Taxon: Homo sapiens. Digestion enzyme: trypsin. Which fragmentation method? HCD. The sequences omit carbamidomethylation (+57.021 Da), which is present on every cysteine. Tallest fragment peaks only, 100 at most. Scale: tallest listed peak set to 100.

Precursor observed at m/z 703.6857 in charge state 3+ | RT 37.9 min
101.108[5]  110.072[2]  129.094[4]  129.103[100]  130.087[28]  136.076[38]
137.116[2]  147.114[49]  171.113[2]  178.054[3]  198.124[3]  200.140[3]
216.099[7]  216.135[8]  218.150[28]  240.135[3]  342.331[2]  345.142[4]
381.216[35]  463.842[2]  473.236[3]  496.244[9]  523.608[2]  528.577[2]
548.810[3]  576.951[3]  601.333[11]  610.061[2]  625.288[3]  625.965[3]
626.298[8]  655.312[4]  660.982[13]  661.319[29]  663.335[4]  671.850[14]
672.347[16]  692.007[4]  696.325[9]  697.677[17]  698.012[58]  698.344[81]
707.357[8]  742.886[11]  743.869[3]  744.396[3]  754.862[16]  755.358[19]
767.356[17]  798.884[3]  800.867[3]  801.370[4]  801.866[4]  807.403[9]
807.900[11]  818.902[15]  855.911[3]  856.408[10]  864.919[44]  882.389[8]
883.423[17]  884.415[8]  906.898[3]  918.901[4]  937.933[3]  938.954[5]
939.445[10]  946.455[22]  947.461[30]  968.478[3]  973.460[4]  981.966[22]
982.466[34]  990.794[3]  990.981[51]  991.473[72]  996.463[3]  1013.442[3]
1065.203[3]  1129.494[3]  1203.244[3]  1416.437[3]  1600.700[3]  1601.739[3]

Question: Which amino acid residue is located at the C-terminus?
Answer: K (lysine).

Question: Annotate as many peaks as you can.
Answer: y1-H2O 129.103, precursor-NH3^3+i 698.344, precursor-NH3^3 698.012, y17^2 990.981, y1 147.114, b15^2 864.919, immonium Y 136.076, y3 381.216, y17-NH3^2 982.466, y16^2 947.461, y17^3+i 661.319, y2 218.150, y1-NH3 130.087, b17^2 981.966, b16^2 946.455, y13^2+i 755.358, precursor-H2O^3 697.677, y7 767.356, y15^2 883.423, y13^2 754.862, b11^2+i 672.347, y14^2 818.902, b11^2 671.850, y17^3 660.982, b5 601.333, b13^2 742.886, b14^2+i 807.900, b15-NH3^2 856.408, y6 696.325, b14^2 807.403, y4 496.244, b2 216.135, b12^2 707.357, y8 882.389, int(SQ) 216.099, y16-NH3^2 938.954, a1 101.108, b11-NH3^2 663.335, int(SQE) 345.142, b17-NH3^2 973.460, y5 625.288, b9^2 548.810, y9 1013.442, y2-H2O 200.140, b14-NH3^2 798.884, b4 473.236, b16-NH3^2 937.933, b15-H2O^2 855.911, b2-H2O 198.124

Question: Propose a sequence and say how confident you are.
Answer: KSQEKPREIMDAAEDYAK
Assignment confidence: 99%